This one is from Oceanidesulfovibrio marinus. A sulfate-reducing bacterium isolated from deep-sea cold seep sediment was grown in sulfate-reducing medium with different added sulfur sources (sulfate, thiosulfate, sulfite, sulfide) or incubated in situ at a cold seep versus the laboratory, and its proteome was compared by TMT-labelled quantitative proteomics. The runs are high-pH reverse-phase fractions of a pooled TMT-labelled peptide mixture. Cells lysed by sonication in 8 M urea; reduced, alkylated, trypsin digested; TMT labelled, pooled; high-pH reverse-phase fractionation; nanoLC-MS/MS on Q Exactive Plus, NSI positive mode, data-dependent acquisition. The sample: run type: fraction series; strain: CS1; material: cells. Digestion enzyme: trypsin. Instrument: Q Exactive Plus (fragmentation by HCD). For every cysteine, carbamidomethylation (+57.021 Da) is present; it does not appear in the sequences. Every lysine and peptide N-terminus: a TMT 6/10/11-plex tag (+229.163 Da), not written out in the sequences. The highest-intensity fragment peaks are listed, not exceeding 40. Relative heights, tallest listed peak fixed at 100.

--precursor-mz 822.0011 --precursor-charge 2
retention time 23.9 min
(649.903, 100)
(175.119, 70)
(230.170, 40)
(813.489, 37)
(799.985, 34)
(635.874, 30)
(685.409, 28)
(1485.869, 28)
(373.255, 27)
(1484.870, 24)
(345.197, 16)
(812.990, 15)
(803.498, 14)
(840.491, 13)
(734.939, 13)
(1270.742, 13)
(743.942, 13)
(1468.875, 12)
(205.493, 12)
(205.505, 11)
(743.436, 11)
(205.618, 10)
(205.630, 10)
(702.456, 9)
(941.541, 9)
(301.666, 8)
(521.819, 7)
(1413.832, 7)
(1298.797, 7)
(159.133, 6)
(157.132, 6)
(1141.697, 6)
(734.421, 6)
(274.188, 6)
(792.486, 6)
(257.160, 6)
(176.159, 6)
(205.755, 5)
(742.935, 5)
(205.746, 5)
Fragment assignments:
175.12: y1
230.17: intact tag
257.16: y2-NH3
274.19: y2
345.20: b1
373.26: y3
521.82: b6(2+)
635.87: b8(2+)
649.90: y10(2+)
685.41: b9(2+)
702.46: b2
734.94: b10(2+)
743.44: y7
803.50: b3
812.99: precursor-H2O(2+)
813.49: precursor-NH3(2+)
840.49: y8
941.54: y9
1141.70: b7
1270.74: b8
1298.80: y10
1468.88: b10
Peptide call: DKTPAAVEVVR
Posterior probability: 99%
PTMs: only the fixed ones
Monoisotopic mass: 1641.9820 Da
Precursor error: +3.5 ppm
Bonds covered: 9 of 10
Taxon: Oceanidesulfovibrio marinus